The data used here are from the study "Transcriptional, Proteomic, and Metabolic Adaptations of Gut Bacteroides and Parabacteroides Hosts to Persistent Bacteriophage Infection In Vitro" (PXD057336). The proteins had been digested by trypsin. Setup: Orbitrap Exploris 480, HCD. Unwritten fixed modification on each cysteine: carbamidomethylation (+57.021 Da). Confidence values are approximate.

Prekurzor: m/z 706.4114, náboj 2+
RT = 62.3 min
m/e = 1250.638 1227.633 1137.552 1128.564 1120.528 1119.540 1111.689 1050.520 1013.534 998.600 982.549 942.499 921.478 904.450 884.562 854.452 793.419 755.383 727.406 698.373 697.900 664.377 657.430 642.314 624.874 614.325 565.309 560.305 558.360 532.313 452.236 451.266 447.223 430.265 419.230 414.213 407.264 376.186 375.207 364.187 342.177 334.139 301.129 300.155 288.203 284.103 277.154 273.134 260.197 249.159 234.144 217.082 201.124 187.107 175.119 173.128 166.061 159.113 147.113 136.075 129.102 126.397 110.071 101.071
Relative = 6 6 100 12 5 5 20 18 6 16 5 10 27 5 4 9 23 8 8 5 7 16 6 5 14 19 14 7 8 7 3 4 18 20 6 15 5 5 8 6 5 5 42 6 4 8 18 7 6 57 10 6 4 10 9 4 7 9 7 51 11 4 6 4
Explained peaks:
136.075,imm(Y)
301.129,b2+
430.265,y4+
1111.689,y10+
998.600,y9+
414.213,b3+
624.874,y11++
129.102,y1-H2O+
234.144,y2+
854.452,b7+
755.383,b6+
558.360,y5+
147.113,y1+
273.134,a2+
657.430,y6+
110.071,imm(H)
342.177,internal INN
982.549,b8+
884.562,y8+
Candidates, best first:
1) YHINNIVKPVSK [0.90]
PTMs: none; Elemental formula: C65H106N18O17; Theoretical neutral mass: 1410.7983 Da; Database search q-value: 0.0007; Protein's organism: Bacteroides intestinalis; Measured neutral mass: 1410.808 Da